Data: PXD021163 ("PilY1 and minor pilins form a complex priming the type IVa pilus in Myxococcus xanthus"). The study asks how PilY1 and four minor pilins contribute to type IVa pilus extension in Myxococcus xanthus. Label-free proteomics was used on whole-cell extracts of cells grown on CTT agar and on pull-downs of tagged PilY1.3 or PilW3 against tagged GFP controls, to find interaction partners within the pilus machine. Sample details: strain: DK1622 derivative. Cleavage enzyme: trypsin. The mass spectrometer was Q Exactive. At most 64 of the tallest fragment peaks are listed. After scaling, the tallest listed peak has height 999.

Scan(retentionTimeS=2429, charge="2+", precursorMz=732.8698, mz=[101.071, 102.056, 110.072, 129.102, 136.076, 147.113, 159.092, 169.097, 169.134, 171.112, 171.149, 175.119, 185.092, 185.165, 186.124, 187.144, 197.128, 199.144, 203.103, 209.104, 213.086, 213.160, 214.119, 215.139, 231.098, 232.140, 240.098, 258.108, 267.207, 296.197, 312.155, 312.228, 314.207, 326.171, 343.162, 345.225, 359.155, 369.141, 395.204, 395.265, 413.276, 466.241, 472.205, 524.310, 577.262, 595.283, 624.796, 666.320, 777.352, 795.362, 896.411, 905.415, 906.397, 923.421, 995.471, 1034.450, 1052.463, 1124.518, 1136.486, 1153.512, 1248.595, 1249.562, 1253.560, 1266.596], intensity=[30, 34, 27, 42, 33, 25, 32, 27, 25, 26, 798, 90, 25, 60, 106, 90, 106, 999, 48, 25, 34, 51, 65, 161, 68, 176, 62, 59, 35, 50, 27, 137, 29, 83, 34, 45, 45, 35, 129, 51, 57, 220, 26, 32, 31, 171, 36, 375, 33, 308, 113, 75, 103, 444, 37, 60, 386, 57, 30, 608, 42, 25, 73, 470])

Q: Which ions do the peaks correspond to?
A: 175.119 y1 +R; 232.140 y2 +G; 395.204 y3 +Y; 466.241 y4 +A; 595.283 y5 +E; 666.320 y6 +A; 795.362 y7 +E; 923.421 y8 +Q; 1052.463 y9 +E; 1153.512 y10 +T; 577.262 y10++; 1266.596 y11 +L; 199.144 b2 +VV; 312.228 b3 +L; 413.276 b4 +T; 777.352 y7-H2O; 905.415 y8-H2O; 906.397 y8-NH3; 1034.450 y9-H2O; 1136.486 y10-NH3; 1248.595 y11-H2O; 1249.562 y11-NH3; 624.796 y11-H2O++; 395.265 b4-H2O; 524.310 b5-H2O; 171.149 a2; 185.165 int(VL-CO); 187.144 int(LT-CO); 197.128 int(LT-H2O); 203.103 int(TE-CO); 213.086 int(TE-H2O); 213.160 int(VL); 215.139 int(LT); 231.098 int(TE); 240.098 int(EQ-H2O); 258.108 int(EQ); 296.197 int(VLT-H2O); 314.207 int(VLT); 359.155 int(TEQ); 101.071 Q immonium; 102.056 E immonium; 136.076 Y immonium

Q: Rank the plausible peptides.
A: VVLTEQEAEAYGR 0.99

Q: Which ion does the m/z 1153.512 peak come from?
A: Assignment for m/z 1153.512: y10, i.e. the last 10 residues (TEQEAEAYGR), charge 1+.

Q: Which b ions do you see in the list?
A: b2, b3 and b4.